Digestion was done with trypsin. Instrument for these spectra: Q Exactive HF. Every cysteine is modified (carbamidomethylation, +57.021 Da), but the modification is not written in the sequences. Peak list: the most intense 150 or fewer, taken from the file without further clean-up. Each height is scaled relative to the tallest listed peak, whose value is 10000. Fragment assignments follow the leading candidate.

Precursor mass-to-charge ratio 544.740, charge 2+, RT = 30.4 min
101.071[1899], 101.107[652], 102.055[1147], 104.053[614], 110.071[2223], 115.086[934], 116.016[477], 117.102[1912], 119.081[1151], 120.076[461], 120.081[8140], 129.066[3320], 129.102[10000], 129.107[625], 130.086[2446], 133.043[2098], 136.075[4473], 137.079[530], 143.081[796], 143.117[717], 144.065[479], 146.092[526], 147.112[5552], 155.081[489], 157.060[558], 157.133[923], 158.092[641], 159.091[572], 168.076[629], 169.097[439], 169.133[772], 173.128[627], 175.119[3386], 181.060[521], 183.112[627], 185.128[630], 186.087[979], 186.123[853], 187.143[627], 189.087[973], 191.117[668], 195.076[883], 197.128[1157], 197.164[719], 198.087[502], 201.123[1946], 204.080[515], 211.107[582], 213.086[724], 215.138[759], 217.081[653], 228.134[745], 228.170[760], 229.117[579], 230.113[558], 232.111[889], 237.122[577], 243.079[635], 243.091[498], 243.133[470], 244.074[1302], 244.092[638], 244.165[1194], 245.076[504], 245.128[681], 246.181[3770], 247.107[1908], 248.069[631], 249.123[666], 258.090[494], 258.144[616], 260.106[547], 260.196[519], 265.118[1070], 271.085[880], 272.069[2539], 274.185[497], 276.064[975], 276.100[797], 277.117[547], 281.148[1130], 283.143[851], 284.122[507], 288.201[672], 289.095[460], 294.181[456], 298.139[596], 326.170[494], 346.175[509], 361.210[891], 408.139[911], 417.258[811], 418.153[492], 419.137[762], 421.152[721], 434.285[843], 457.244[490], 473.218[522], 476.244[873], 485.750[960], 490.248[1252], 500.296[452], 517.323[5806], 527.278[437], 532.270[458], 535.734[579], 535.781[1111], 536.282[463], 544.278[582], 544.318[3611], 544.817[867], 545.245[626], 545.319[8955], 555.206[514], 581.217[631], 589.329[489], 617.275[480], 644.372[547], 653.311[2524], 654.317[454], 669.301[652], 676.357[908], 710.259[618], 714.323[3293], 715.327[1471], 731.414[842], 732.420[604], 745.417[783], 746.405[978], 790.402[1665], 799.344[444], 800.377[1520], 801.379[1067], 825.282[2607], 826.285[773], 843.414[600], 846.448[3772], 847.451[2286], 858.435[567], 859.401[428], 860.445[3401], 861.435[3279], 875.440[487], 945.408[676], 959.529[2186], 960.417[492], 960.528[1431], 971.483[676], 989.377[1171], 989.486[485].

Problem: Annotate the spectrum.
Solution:
| m/z | ion |
|---|---|
| 147.112 | y1 +K |
| 246.181 | y2 +V |
| 361.210 | y3 +D |
| 490.248 | y4 +E |
| 653.311 | y5 +Y |
| 800.377 | y6 +F |
| 960.417 | y7 +C |
| 289.095 | b2 +QC |
| 129.102 | y1-H2O |
| 130.086 | y1-NH3 |
| 228.170 | y2-H2O |
| 473.218 | y4-NH3 |
| 271.085 | b2-H2O |
| 272.069 | b2-NH3 |
| 418.153 | b3-H2O |
| 419.137 | b3-NH3 |
| 581.217 | b4-H2O |
| 710.259 | b5-H2O |
| 825.282 | b6-H2O |
| 101.071 | a1 |
| 535.734 | precursor-H2O(2+) |
| 408.139 | YED internal |
| 555.206 | FYED internal |
| 101.107 | imm. K |
| 102.055 | imm. E |
| 120.081 | imm. F |
| 133.043 | imm. C(cam) |
| 136.075 | imm. Y |
| 137.079 | imm. Y M+1 |
| 654.317 | y5 M+1 |
| 801.379 | y6 M+1 |
| 826.285 | b6-H2O M+1 |

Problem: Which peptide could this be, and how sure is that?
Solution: QCFYEDVK 99%

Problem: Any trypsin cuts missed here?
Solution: No missed sites.

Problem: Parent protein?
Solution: Transmembrane emp24 domain-containing protein 7-like (LOC116305684, A0A6P8IZZ2, Actinia tenebrosa), residues 36 to 43.